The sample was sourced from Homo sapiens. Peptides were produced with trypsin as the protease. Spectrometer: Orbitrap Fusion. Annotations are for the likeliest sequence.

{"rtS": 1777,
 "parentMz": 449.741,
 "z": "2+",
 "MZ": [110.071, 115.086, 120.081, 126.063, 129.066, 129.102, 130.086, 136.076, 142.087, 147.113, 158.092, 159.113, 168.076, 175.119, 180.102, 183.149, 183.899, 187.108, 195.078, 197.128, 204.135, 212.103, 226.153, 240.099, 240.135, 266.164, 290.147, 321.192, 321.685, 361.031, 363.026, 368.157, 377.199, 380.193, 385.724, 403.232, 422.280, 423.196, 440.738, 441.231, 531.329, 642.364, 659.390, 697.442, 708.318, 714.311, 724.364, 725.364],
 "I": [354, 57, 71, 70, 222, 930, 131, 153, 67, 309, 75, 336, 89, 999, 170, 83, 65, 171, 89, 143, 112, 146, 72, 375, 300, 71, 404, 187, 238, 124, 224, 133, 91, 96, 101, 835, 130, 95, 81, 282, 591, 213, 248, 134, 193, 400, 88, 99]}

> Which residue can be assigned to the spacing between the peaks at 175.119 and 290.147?
It works out to 115.028, which fits aspartate (D) (residue mass 115.027).

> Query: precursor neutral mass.
It is 897.467 Da, since (m/z − 1.00728) × 2 gives that value.

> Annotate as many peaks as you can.
175.119 is y(1) +R, 290.147 is y(2) +D, 403.232 is y(3) +L, 531.329 is y(4) +K, 266.164 is y(4)++, 659.390 is y(5) +Q, 240.099 is b(2) +[Gln->pyro-Glu]-QQ, 368.157 is b(3) +Q, 724.364 is b(6) +KLD, 158.092 is y(1)-NH3, 642.364 is y(5)-NH3, 321.192 is y(5)-H2O++, 321.685 is y(5)-NH3++, 212.103 is a(2), 440.738 is precursor-H2O++, 441.231 is precursor-NH3++

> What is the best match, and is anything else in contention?
#1 [Gln->pyro-Glu]-QQQKLDR, near certain